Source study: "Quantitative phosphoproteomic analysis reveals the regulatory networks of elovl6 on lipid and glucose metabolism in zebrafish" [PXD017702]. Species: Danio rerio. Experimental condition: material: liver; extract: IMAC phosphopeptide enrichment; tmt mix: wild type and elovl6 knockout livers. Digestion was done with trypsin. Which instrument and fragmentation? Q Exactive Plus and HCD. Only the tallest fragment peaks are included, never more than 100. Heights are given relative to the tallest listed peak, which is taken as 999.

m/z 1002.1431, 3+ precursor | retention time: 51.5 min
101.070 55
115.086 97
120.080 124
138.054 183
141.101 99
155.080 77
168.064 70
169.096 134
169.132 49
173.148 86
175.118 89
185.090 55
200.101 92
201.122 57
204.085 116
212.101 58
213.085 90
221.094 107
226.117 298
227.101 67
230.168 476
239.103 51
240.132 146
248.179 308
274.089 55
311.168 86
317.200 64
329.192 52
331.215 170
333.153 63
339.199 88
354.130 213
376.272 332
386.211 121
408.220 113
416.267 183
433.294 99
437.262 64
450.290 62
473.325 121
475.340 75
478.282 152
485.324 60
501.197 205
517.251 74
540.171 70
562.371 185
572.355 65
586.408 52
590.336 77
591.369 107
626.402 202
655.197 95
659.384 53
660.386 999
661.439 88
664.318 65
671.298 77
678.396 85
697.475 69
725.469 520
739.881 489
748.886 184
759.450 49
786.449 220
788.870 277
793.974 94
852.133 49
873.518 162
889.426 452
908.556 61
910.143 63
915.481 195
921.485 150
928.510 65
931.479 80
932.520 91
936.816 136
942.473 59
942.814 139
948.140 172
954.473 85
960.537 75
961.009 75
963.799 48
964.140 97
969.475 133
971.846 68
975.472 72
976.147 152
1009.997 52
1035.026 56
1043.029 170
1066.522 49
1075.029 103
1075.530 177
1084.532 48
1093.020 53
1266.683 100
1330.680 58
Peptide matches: {"(+229.16)-TFLS(+79.97)PPTLM(+15.99)DGPPRLS(+79.97)PQFMGPGR": "more likely than not, 80%", "(+229.16)-TFLSPPT(+79.97)LM(+15.99)DGPPRLS(+79.97)PQFMGPGR": "less likely, 10%"}
Species: Danio rerio
Neutral mass: 3003.407 Da
Explained peaks under the best match:
101.070 → Q immonium
120.080 → F immonium
175.118 → y1
212.101 → int GPG
230.168 → cleaved tag
329.192 → y3
331.215 → b1
386.211 → y4
450.290 → a2
478.282 → b2
517.251 → y5
591.369 → b3
660.386 → b4-H3PO4
664.318 → y6
671.298 → int PPTLM(+15.99)D
739.881 → y14-H3PO4^2+
788.870 → y14^2+
889.426 → y8
969.475 → precursor-H3PO4^3+
1075.029 → y20-H3PO4^2+
1075.530 → y20-H3PO4^2+ isotope
1330.680 → b10-H3PO4